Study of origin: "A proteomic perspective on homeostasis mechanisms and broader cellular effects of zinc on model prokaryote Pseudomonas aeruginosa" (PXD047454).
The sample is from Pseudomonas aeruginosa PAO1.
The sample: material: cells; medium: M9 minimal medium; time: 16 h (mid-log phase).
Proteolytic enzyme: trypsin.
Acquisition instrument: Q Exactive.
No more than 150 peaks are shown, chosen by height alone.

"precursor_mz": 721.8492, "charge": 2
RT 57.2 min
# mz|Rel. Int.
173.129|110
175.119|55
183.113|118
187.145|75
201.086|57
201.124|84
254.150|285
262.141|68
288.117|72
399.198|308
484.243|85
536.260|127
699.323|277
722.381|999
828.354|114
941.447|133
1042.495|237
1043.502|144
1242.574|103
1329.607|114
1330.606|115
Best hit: ISAETLEYHHDK [very high, 99%]
PTMs: none | Calculated monoisotopic mass: 1441.6838 Da | Explained intensity: 69% | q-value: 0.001 | Organism: Pseudomonas aeruginosa | Neutral mass: 1441.684 Da | Peptide ends: one end was not made by the enzyme | Order not fixed by the main ion series: A3-E4, D11-K12
Interpreted peaks: 399.198 -> y(3) | 254.150 -> b(3)-H2O | 699.323 -> y(5) | 1042.495 -> y(8) | 1043.502 -> y(8) iso1 | 941.447 -> y(7) | 536.260 -> y(4) | 183.113 -> b(2)-H2O | 1330.606 -> y(11) iso1 | 828.354 -> y(6) | 1329.607 -> y(11) | 173.129 -> a(2) | 1242.574 -> y(10) | 484.243 -> b(5)-H2O | 201.124 -> b(2) | 288.117 -> internal SAE | 262.141 -> y(2) | 201.086 -> internal AE